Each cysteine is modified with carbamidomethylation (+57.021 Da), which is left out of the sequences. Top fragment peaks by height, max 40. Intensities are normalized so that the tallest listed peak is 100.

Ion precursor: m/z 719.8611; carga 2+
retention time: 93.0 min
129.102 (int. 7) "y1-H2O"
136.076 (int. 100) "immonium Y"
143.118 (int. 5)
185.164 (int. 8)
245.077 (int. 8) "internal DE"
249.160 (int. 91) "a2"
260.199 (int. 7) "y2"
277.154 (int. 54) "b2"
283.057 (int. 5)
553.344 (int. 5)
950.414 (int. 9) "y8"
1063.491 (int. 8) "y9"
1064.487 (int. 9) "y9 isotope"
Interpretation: YLVLDEADEMLK (probable)
Modified residues: none
Molecular formula: C64H103N13O22S
Calculated mass: 1437.7061 Da
Mass error: +1.1 ppm
Backbone bonds with an ion: 4 of 11
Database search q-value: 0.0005
Residues whose order the peaks leave open: Y1-L2, D5-M10, L11-K12

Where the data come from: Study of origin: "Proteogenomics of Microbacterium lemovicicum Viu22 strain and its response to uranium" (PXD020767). The analysed material came from Microbacterium sp. LEw-1055. Proteolysis: trypsin. Spectra were acquired on Q Exactive HF.